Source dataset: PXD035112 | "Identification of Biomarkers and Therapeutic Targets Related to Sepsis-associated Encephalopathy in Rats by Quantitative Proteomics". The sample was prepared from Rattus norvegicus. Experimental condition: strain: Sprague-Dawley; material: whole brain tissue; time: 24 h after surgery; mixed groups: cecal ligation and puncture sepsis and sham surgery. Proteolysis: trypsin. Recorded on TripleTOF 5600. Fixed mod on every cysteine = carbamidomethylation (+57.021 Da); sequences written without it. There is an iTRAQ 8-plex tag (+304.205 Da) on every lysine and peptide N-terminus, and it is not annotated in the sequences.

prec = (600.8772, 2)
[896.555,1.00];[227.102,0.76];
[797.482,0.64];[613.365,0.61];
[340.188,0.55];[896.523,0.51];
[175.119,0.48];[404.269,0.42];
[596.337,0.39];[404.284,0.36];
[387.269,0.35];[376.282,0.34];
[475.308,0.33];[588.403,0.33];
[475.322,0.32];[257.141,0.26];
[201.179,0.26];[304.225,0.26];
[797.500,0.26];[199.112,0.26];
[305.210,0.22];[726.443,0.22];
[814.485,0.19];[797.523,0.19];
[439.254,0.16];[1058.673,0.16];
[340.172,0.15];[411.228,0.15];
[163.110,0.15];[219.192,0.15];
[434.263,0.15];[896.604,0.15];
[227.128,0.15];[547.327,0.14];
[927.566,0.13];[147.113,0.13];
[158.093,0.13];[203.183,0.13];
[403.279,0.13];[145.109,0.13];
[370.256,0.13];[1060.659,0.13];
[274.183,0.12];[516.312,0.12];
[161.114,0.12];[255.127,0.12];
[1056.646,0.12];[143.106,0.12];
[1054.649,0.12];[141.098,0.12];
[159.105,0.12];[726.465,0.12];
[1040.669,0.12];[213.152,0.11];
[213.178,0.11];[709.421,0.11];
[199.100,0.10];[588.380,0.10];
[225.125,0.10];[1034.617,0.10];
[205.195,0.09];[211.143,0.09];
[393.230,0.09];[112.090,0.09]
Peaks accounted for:
  175.119 y1 +R
  274.183 y2 +V
  387.269 y3 +L
  516.312 y4 +E
  613.365 y5 +P
  726.443 y6 +L
  797.482 y7 +A
  404.284 b1 +V
  475.322 b2 +A
  588.403 b3 +L
  814.485 b5 +PE
  927.566 b6 +L
  158.093 y1-NH3
  596.337 y5-NH3
  709.421 y6-NH3
  376.282 a1
  439.254 int. PELV
  305.210 whole tag
Best candidate: VALPELVR
Chance of being right: 99%
Close rivals: none in contention
Molecular formula: C48[13C]7H97N14[15N]O14
Explained intensity: 36%
Backbone bonds with an ion: 7 of 7
Protein match: Ubiquitin carboxyl-terminal hydrolase (Usp5, A6ILL7)
Residues: 517-524
Protein's organism: Rattus norvegicus
Neutral mass: 1199.740 Da